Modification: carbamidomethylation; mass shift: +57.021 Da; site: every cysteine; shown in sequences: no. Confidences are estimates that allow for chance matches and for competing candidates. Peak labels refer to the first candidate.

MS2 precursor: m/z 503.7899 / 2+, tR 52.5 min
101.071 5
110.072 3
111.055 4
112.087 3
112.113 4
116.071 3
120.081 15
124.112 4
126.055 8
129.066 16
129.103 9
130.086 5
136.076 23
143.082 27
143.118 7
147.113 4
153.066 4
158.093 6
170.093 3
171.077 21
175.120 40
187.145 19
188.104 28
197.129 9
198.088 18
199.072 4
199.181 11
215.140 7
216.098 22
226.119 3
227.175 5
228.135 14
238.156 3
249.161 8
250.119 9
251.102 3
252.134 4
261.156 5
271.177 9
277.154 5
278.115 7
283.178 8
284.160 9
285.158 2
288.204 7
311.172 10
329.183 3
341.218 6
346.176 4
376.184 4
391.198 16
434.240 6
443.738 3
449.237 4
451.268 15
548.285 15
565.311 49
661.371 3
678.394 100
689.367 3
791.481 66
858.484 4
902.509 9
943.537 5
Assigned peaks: 175.12 y1; 288.20 y2; 451.27 y3; 565.31 y4; 678.39 y5; 791.48 y6; 216.10 b2; 329.18 b3; 158.09 y1-NH3; 271.18 y2-NH3; 434.24 y3-NH3; 548.29 y4-NH3; 661.37 y5-NH3; 198.09 b2-H2O; 199.07 b2-NH3; 311.17 b3-H2O; 188.10 a2; 187.15 int TL-CO; 197.13 int TL-H2O; 199.18 int LL-CO; 215.14 int TL; 227.18 int LL; 228.14 int LN; 249.16 int YL-CO; 250.12 int NY-CO; 277.15 int YL; 278.12 int NY; 341.22 int LLN; 391.20 int LNY; 112.09 R-NH3 immonium; 136.08 Y immonium
Candidates, best first: {"NTLLNYLR": "99%"}
Monoisotopic mass: 1005.5607 Da
Explained intensity: 72%
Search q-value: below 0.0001
Protein match: Flagellar hook-associated protein 3 (HMPREF9195_00147, A0AA87TG09)
Residues: 407-414
Stretches of unproven order: N1-T2

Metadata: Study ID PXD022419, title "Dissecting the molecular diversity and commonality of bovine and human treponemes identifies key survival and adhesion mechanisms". Experimental condition: material: cell pellet. Protease used: trypsin. The instrument used was Q Exactive.